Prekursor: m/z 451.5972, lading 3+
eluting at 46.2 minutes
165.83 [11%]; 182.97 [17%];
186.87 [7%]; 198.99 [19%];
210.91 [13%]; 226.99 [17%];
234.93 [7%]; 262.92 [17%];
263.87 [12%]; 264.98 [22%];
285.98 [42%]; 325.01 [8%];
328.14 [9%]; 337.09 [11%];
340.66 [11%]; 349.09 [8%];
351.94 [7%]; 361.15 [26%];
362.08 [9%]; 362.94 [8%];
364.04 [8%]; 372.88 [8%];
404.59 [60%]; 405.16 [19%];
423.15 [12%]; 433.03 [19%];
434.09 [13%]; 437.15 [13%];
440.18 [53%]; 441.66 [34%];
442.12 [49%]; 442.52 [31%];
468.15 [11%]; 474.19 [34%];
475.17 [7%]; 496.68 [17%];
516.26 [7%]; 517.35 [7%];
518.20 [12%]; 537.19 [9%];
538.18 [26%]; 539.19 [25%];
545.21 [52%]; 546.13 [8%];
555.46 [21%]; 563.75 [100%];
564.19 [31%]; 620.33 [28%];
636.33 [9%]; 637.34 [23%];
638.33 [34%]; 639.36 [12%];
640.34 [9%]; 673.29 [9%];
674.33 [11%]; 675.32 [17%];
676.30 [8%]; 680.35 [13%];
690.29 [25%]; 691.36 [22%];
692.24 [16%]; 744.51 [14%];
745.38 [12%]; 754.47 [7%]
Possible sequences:
  IIRPEAQALWR - 99%
PTMs: none | Chemical formula: C62H101N19O15 | Bond coverage: 8 of 10
Fragment annotation: 361.15 -> y2; 474.19 -> y3; 545.21 -> y4; 673.29 -> y5; 337.09 -> y5^2; 744.51 -> y6; 372.88 -> y6^2; 437.15 -> y7^2; 563.75 -> y9^2; 620.33 -> y10^2; 226.99 -> b2; 680.35 -> b6; 340.66 -> b6^2; 404.59 -> b7^2; 440.18 -> b8^2; 496.68 -> b9^2; 475.17 -> y3 13C; 546.13 -> y4 13C

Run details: Species sampled: Rhizobium cf. leguminosarum. Sample details: material: whole cell lysate; treatment: sulfoquinovose. The protease used was trypsin. MS instrument: LTQ Orbitrap Elite | fragmentation: CID. Low-resolution MS/MS; allow 0.5 m/z on fragment masses.